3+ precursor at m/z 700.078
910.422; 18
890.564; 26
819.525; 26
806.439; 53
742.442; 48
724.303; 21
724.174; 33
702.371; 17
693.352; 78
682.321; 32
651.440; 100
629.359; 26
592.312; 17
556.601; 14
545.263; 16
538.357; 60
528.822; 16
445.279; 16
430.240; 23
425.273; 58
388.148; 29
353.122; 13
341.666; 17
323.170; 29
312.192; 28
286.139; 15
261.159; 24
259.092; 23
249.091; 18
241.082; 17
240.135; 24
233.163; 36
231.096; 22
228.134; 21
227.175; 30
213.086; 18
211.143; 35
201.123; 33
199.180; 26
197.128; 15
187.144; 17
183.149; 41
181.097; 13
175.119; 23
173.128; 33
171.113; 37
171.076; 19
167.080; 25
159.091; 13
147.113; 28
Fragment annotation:
ion	m/z
y1 +K	147.113
y4 +LNA	445.279
y5 +M(+15.99)	592.312
y6 +T	693.352
y7 +I	806.439
b3 +TPI	312.192
b4 +I	425.273
b5 +I	538.357
b6 +I	651.440
b8 +PA	819.525
b9 +A	890.564
y2-NH3	201.123
y6-CH4SO	629.359
y7-CH4SO	742.442
b2-H2O	181.097
a2	171.113
internal PI-CO	183.149
internal II-CO	199.180
internal PI	211.143
internal II	227.175
internal LN	228.134
internal PAA	240.135
internal TM(+15.99)	249.091
Sequence: TPIIIIPAATTSLITM(+15.99)LNAK
ID confidence: 0.99
Elemental formula: C95H168N22O28S | Monoisotopic mass: 2097.2119 Da | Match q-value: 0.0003 | Source protein: Parafibromin (CDC73, Q6P1J9) | Position in protein: 359-378 | Species: Homo sapiens | Precursor neutral mass: 2097.212 Da | Residues the ladder does not order: T1-I3, P7-A8, T10-L13, L17-A19

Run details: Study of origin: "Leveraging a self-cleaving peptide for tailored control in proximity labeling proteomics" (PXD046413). Source organism: Homo sapiens. Sample conditions: material: cells; extract: streptavidin pull-down of biotinylated proteins. Digestion of the proteins employed trypsin. These spectra were measured on Q Exactive HF. Note that fragments of known charge are reported as if singly charged.